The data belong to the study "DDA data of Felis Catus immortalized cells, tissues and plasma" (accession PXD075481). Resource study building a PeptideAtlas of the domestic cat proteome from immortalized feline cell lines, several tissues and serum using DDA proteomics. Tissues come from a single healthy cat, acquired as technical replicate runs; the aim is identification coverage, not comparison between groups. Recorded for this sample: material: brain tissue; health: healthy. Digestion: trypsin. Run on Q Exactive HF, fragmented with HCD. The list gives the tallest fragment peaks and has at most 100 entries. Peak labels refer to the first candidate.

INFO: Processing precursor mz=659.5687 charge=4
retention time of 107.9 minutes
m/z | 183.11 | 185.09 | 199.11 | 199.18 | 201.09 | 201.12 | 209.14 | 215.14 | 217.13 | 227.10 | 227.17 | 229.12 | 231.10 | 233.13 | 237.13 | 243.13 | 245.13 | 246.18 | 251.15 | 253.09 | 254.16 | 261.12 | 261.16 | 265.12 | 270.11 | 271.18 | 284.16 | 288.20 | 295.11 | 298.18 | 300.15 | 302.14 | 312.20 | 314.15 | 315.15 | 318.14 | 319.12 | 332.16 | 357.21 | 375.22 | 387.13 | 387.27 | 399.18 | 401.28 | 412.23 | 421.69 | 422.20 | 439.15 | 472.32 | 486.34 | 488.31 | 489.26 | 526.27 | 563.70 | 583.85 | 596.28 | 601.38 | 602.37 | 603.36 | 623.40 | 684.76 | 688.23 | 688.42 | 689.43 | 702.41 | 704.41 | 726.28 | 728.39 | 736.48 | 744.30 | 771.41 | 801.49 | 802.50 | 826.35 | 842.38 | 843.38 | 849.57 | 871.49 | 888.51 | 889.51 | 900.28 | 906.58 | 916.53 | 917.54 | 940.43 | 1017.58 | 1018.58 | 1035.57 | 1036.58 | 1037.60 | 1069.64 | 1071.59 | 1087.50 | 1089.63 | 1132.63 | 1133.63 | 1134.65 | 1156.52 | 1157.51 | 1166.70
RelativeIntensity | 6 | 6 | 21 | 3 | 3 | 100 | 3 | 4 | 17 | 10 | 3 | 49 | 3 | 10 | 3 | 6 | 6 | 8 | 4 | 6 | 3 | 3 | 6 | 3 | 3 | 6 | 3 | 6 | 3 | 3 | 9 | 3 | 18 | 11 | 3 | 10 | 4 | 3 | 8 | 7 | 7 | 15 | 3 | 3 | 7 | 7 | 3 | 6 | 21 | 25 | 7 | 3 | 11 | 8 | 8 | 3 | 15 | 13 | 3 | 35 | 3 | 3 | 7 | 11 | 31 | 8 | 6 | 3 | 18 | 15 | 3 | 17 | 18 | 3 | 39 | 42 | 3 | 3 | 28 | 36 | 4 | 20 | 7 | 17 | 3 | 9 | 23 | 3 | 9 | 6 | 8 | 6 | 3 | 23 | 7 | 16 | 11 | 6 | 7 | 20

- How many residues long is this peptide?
  The peptide has 22 residues.

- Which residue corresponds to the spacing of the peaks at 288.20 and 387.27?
  Difference 99.07, in line with valine (V) (residue mass 99.07).

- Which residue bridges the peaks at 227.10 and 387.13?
  The separation is 160.03, consistent with cysteine (C) with carbamidomethylation at residue mass 160.03.

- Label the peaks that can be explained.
  623.40 [y5], 486.34 [y4], 199.11 [a2], 1166.70 [y10], 906.58 [y8], 736.48 [y6], 312.20 [y5^2], 387.27 [y3], 227.10 [b2], 318.14 [internal PYG], 563.70 [b9^2], 583.85 [y10^2], 1069.64 [y9], 387.13 [b3], 271.18 [y2-NH3], 726.28 [b12-H2O^2], 439.15 [internal DGEH], 288.20 [y2], 849.57 [y7], 688.23 [b5], 684.76 [b11^2]

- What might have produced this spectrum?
  PEC(cam)WDGEHDIETPYGLLHVVIR (prob. 0.99)
Further peaks fit a co-eluting peptide: DLATDLSLIEVK (2+), giving 229.12 [b2], 246.18 [y2], 300.15 [b3], 375.22 [y3], 488.31 [y4], 688.42 [y6], 916.53 [y8], 1017.58 [y9]